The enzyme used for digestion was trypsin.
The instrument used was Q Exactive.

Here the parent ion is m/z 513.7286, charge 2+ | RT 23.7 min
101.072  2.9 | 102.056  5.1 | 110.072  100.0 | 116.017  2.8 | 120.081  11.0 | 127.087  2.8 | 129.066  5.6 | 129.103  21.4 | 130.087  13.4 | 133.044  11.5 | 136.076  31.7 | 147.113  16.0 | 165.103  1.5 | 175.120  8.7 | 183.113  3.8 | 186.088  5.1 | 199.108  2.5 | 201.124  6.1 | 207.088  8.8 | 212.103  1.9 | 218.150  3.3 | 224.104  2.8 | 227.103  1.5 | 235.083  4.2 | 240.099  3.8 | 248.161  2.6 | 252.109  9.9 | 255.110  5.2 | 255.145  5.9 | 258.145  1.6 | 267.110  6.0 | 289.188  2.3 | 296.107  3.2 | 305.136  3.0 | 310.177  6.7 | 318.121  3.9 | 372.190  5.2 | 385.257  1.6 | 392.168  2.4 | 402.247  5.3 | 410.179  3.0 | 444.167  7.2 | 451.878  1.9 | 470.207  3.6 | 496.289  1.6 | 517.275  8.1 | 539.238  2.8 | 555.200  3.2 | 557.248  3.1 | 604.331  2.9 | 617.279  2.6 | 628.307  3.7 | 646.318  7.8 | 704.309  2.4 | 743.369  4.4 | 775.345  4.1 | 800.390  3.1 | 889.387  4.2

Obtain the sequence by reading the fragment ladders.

Precursor: m/z 513.7286; charge: 2+; neutral mass: 1025.443 Da.

y series read C-terminus first; origin at water plus a proton (19.018):
y1 147.113: +128.095 = K
y2 310.177: +163.064 = Y
y3 470.207: +160.030 = C(+57.02)
y4 617.279: +147.072 = F
y5 704.309: +87.030 = S
y6 775.345: +71.036 = A
y7 889.387: +114.042 = N
Whole peptide (MH+) minus the last y ion: 137.06 = H

b fragments, read from the N-terminus, starting with one proton (1.007):
b2 252.109: +251.102 = a gap, perhaps H + N
b4 410.179: +158.070 = a gap, perhaps A + S, or G + T
b5 557.248: +147.069 = F
Beyond the last b ion, up to the whole peptide (MH+, less water): 451.19 = residues not identified by this step

So the match is HNASFC(+57.02)YK, and its mass works out to 1025.439 Da.

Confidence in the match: 0.99
Assignments: 110.072 [H immonium], 120.081 [F immonium], 129.103 [y1-H2O], 130.087 [y1-NH3], 133.044 [C(cam) immonium], 136.076 [Y immonium], 147.113 [y1], 186.088 [int(NA)], 235.083 [b2-NH3], 252.109 [b2], 305.136 [b3-H2O], 310.177 [y2], 392.168 [b4-H2O], 410.179 [b4], 470.207 [y3], 539.238 [b5-H2O], 557.248 [b5], 617.279 [y4], 704.309 [y5], 775.345 [y6], 889.387 [y7]